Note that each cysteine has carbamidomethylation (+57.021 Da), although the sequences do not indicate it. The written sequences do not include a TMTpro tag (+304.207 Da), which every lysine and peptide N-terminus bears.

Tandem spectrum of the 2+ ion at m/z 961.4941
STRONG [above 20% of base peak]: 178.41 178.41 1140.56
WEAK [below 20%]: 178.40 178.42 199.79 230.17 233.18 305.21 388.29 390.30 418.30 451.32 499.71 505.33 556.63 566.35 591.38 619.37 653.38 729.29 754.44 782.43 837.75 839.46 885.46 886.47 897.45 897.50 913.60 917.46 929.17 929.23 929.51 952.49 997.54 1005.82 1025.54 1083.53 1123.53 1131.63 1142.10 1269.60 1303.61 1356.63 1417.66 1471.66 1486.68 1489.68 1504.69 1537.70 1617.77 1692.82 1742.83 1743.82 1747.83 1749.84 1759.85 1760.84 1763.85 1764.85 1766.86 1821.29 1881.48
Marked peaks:
* 451.32 = y1 +K
* 566.35 = y2 +D
* 653.38 = y3 +S
* 897.45 = y5 +DQ(deam)
* 1083.53 = y6 +W
* 1303.61 = y8 +YG
* 1417.66 = y9 +N
* 1504.69 = y10 +S
* 418.30 = b1 +I
* 505.33 = b2 +S
* 619.37 = b3 +N
* 839.46 = b5 +YG
* 1025.54 = b6 +W
* 1140.56 = b7 +D
* 1269.60 = b8 +Q(deam)
* 1356.63 = b9 +S
* 1471.66 = b10 +D
* 1486.68 = y10-H2O
* 1123.53 = b7-NH3
* 390.30 = a1
* 591.38 = a3
* 997.54 = a6
* 952.49 = precursor-H2O++
* 305.21 = intact tag
Top candidate: ISNYGWDQ(deam)SDK, near certain
Modified residues: deamidation on Q8; Calculated mass: 1920.9715 Da; Intensity explained: 37%; Bonds covered: 9 of 10; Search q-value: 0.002; Protein match: Calcyclin-binding protein (CACYBP, Q9HB71); Residues whose order the peaks leave open: Y4-G5

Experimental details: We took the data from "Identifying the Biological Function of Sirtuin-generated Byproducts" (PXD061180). The analysed material came from Homo sapiens. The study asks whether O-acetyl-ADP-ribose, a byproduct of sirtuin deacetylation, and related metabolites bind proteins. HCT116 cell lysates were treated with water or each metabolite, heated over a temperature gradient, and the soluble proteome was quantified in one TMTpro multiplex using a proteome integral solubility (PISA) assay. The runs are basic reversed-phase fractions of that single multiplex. Experimental condition: strain: HCT116; material: cell lysate; extract: soluble fraction after 48-58 °C heat gradient; multiplexed treatments: water control, O-acetyl-ADP-ribose, ADP-ribose, nicotinamide, NAD, AMP (1 mM each). Proteins were digested with trypsin. Spectra were recorded on Orbitrap Fusion Lumos using HCD fragmentation.